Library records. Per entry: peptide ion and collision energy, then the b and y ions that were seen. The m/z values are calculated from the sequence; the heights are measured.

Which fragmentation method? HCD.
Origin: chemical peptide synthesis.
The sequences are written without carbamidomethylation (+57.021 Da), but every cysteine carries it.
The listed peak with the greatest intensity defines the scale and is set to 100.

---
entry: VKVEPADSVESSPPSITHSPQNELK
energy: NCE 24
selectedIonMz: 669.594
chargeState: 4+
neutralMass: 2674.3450
Mz: [228.171, 260.197, 327.239, 413.719, 456.282, 463.253, 483.256, 512.267, 527.270, 527.774, 571.290, 614.806, 624.372, 675.854, 724.381, 728.394, 739.398, 740.697, 767.897, 811.413, 811.917, 815.426, 826.430, 875.934, 925.499, 1053.532, 1054.542, 1141.573, 1228.606, 1350.701]
height: [3, 2, 2, 7, 7, 5, 27, 3, 2, 11, 5, 4, 2, 18, 100, 3, 6, 5, 22, 51, 43, 2, 24, 48, 15, 2, 6, 1, 4, 1]
ann: ["b2", "y2", "b3", "b8 2+", "b4", "b9 2+", "y13 3+", "y14 3+", "y9 2+", "b10 2+", "b11 2+", "b12 2+", "b6", "y12 2+", "y13 2+", "y6", "b7", "y21 3+", "y14 2+", "y15 2+", "b16 2+", "y7", "b8", "y16 2+", "b9", "y9", "b10", "b11", "b12", "y12"]

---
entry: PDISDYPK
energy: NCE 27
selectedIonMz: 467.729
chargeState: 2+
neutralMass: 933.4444
Mz: [147.113, 213.087, 244.166, 326.171, 407.229, 413.203, 522.256, 528.230, 609.288, 691.293, 722.372, 788.346, 837.399]
height: [8, 72, 51, 13, 32, 3, 7, 19, 45, 8, 67, 2, 100]
ann: ["y1", "b2", "y2", "b3", "y3", "b4", "y4", "b5", "y5", "b6", "y6", "b7", "y7"]

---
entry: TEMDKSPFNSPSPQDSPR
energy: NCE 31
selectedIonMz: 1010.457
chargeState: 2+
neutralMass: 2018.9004
Mz: [175.119, 231.098, 272.172, 359.204, 362.138, 474.231, 477.165, 602.289, 605.260, 664.815, 692.292, 699.342, 708.331, 772.379, 786.374, 883.427, 895.412, 936.413, 970.459, 1050.456, 1084.502, 1137.488, 1231.570, 1321.573, 1328.623, 1415.655, 1543.750, 1661.711]
height: [8, 44, 14, 45, 6, 3, 19, 3, 17, 5, 49, 22, 5, 16, 5, 46, 8, 4, 27, 2, 16, 5, 6, 2, 100, 41, 4, 4]
ann: ["y1", "b2", "y2", "y3", "b3", "y4", "b4", "y5", "b5", "y12 2+", "b6", "y6", "y13 2+", "y14 2+", "y7", "y8", "y16 2+", "b8", "y9", "b9", "y10", "b10", "y11", "b12", "y12", "y13", "y14", "b15"]

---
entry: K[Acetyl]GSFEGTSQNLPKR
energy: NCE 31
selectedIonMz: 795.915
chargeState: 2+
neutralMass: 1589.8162
Mz: [175.119, 228.134, 315.166, 400.267, 627.394, 682.352, 710.863, 842.484, 943.532, 1000.553, 1129.596, 1276.664, 1363.696]
height: [29, 36, 41, 71, 9, 9, 8, 33, 22, 100, 47, 32, 21]
ann: ["y1", "b2", "b3", "y3", "y5", "y12 2+", "y13 2+", "y7", "y8", "y9", "y10", "y11", "y12"]